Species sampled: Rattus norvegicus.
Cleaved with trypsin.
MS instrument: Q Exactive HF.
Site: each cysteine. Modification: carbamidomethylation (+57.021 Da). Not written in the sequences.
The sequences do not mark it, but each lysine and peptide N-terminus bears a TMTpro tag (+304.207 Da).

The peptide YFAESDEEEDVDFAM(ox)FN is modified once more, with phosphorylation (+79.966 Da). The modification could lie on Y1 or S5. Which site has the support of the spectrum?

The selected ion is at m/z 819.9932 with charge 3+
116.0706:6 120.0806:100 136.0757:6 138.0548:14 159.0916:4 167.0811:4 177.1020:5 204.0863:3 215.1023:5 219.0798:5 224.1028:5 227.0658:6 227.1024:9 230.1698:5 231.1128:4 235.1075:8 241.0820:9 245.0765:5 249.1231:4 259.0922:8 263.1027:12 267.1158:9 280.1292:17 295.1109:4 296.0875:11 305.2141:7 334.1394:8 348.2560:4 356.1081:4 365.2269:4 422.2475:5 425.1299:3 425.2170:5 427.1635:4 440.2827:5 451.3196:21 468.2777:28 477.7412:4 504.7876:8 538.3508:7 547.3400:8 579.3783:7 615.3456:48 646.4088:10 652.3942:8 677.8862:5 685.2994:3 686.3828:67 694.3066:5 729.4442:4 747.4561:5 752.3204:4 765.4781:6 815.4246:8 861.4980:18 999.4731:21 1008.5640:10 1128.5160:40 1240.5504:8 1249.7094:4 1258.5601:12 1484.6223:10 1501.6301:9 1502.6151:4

Looking at b_1 at 468.2777, b_2 at 615.3456 and b_3 at 686.3828, the match is with S5, not with Y1. The site of modification is S5; the peptide is YFAES(ph)DEEEDVDFAM(ox)FN.

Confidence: very strong, 99%
Explained peaks: immonium F at 120.0806 | immonium Y at 136.0757 | internal-DV at 215.1023 | internal-AM(ox) at 219.0798 | internal-DE-H2O at 227.0658 | internal-EE-H2O at 241.0820 | internal-DE at 245.0765 | internal-EE at 259.0922 | y_2-NH3 at 263.1027 | internal-M(ox)F-CO at 267.1158 | y_2 at 280.1292 | internal-M(ox)F at 295.1109 | cleaved tag at 305.2141 | internal-DFA at 334.1394 | y_3 at 427.1635 | a_1 at 440.2827 | b_1 at 468.2777 | b_2 at 615.3456 | b_3 at 686.3828 | b_4 at 815.4246 | b_6-H3PO4 at 999.4731 | b_7-H3PO4 at 1128.5160 | b_10-H3PO4 at 1501.6301